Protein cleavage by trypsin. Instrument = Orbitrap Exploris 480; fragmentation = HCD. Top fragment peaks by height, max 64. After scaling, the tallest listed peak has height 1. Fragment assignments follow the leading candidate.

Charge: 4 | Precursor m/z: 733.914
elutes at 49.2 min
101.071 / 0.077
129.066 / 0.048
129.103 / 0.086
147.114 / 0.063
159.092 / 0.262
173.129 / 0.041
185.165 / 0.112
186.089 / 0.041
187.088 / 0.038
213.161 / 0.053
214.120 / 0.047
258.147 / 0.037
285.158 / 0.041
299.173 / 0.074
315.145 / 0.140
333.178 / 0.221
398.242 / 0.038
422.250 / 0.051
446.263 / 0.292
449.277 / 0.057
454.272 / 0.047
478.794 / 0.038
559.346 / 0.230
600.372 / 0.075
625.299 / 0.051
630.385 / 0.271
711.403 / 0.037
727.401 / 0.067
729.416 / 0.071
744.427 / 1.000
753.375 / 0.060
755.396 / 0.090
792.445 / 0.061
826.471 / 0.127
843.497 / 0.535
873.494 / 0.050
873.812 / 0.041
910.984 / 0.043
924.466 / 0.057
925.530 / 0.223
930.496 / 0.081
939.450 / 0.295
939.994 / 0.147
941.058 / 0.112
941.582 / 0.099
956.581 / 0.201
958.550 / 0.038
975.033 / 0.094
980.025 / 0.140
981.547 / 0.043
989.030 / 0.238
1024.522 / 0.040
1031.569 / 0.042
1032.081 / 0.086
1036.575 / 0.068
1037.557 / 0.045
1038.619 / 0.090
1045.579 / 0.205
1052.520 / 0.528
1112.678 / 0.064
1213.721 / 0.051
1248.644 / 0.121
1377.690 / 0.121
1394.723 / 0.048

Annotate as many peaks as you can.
{"y1 +K": 147.11, "y3 +GE": 333.18, "y4 +I": 446.26, "y5 +I": 559.35, "y6 +A": 630.39, "y7 +N": 744.43, "y8 +V": 843.50, "y8++": 422.25, "y9 +L": 956.58, "y9++": 478.79, "y11 +GV": 1112.68, "y12 +T": 1213.72, "y18++": 941.06, "y25+++": 873.49, "b2 +GA": 129.07, "b3 +W": 315.15, "b7": 753.38, "b10 +GEL": 1052.52, "b12 +PV": 1248.64, "b13 +E": 1377.69, "b17++": 910.98, "b19++ +GV": 989.03, "b20++ +L": 1045.58, "y1-H2O": 129.10, "y2-H2O": 258.15, "y7-NH3": 727.40, "y8-NH3": 826.47, "y10-NH3": 1038.62, "b18-H2O++": 930.50, "b19-H2O++": 980.03, "b20-H2O++": 1036.58, "a2": 101.07, "a10": 1024.52, "prec-H2O++++": 729.42, "VL-CO internal": 185.17, "NA internal": 186.09, "VL internal": 213.16, "VN internal": 214.12, "VNA internal": 285.16, "NAI internal": 299.17, "LVNA internal": 398.24, "immonium W": 159.09}

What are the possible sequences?
GAWLSTHGELPVEKTLTGVLVNAIIGEK (confident)

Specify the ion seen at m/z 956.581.
The peak at m/z 956.581 belongs to y9, i.e. the last 9 residues (LVNAIIGEK), charge 1+.

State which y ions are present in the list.
y1, y3, y4, y5, y6, y7, y8, y9, y11, y12, y18 and y25.